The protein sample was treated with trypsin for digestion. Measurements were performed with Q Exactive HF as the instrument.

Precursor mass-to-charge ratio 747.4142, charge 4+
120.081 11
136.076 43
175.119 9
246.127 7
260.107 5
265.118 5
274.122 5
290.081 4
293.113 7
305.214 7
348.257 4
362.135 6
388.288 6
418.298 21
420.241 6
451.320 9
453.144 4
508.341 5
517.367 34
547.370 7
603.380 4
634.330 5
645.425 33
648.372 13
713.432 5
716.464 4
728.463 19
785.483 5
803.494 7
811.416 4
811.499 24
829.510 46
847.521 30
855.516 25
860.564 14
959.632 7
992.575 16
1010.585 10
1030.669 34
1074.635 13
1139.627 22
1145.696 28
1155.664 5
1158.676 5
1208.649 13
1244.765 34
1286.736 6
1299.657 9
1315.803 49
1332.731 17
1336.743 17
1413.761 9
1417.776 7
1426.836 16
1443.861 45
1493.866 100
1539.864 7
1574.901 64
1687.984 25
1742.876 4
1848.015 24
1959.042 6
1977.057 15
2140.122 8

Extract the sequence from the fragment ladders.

Taking the precursor at m/z 747.4142 with its charge of 4+, we get a neutral mass of 2985.628 Da.

In the y series, reading runs from the C-terminus and begins at water plus a proton (19.018):
y1 175.119: +156.101 = R
y(n) 860.564: +685.445 = a gap, left open
y(n) 959.632: +99.068 = V
y(n) 1030.669: +71.037 = A
y(n) 1145.696: +115.027 = D
y(n) 1244.765: +99.069 = V
y(n) 1315.803: +71.038 = A
y(n) 1443.861: +128.058 = Q
y(n) 1574.901: +131.040 = M
y(n) 1687.984: +113.083 = L/I
y(n) 1848.015: +160.031 = C(+57.02)
y(n) 1977.057: +129.042 = E
y(n) 2140.122: +163.065 = Y
Final y -> MH+: 846.51 = a gap, left open

b series, read from the N-terminus, beginning at a proton (1.007):
b1 418.298: +417.291 = L/I with the terminal +304.21
b2 517.367: +99.069 = V
b3 645.425: +128.058 = Q
b5 847.521: +202.096 = a gap that fits A + M, or T + T (order open)
b6 1010.585: +163.064 = Y
b7 1139.627: +129.042 = E
b8 1299.657: +160.030 = C(+57.02)
b(n) 1742.876: +443.219 = a gap, left open

Sequence with mass gaps: (+304.21)-LVQ<202.096>YEC(+57.02)LMQAVDAV<685.445>R. L is written for L/I.

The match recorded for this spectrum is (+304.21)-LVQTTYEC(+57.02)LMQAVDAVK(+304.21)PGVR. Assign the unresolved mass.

202.096 = TT (calculated 202.095)
685.445 = K(+304.21)PGV (calculated 685.445)
Whole peptide: calculated 2985.628 Da, measured 2985.628.

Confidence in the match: 0.99
Peak annotations: 136.076: Imm-Y, 175.119: y1, 246.127: int. C(+57.02)L-CO, 260.107: int. MQ, 265.118: int. TY, 274.122: int. C(+57.02)L, 290.081: int. EC(+57.02), 293.113: int. YE, 305.214: intact tag, 418.298: b1, 453.144: int. YEC(+57.02), 517.367: b2, 645.425: b3, 713.432: y11-H2O++, 728.463: b4-H2O, 829.510: b5-H2O, 847.521: b5, 860.564: y5, 959.632: y6, 992.575: b6-H2O, 1010.585: b6, 1030.669: y7, 1139.627: b7, 1145.696: y8, 1244.765: y9, 1299.657: b8, 1315.803: y10, 1426.836: y11-NH3, 1443.861: y11, 1574.901: y12, 1687.984: y13, 1742.876: b12, 1848.015: y14, 1959.042: y15-H2O, 1977.057: y15, 2140.122: y16